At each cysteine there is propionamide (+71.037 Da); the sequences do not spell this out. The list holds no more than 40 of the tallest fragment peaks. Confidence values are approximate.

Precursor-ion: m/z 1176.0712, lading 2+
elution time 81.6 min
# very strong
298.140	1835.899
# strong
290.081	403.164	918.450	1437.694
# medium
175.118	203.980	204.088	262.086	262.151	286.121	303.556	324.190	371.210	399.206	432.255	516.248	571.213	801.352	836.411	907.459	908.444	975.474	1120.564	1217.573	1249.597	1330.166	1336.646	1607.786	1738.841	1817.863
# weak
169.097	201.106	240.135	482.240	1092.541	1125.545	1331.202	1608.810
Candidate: DCLIPMGITSENVAEQFGISR
Match confidence: 0.99
Mass error: -0.8 ppm | Matched intensity: 63% | Cleavages seen: 12 of 20 | Protein match: Acetyl-CoA acyltransferase 1 (ACAA1, Q3ZC41) | Organism: Bos taurus | Measured neutral mass: 2350.128 Da
Labelled peaks: 175.118 is y1; 262.086 is a2; 262.151 is y2; 286.121 is internal PMG; 290.081 is b2; 399.206 is internal IPMG; 403.164 is b3; 432.255 is y4; 516.248 is b4; 907.459 is y8; 918.450 is y17²⁺; 1120.564 is y10; 1336.646 is y12; 1437.694 is y13; 1607.786 is y15; 1738.841 is y16; 1835.899 is y17

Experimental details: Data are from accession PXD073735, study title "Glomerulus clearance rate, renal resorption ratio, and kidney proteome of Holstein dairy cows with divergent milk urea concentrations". Derived from Bos taurus. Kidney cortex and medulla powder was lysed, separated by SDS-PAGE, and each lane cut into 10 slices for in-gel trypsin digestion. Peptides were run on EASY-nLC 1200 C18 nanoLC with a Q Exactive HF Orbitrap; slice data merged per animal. The sample: strain: German Holstein; material: kidney cortex and medulla; medium: total mixed ration, 15% crude protein. The protease used was trypsin. The experiment used Q Exactive HF as its mass spectrometer.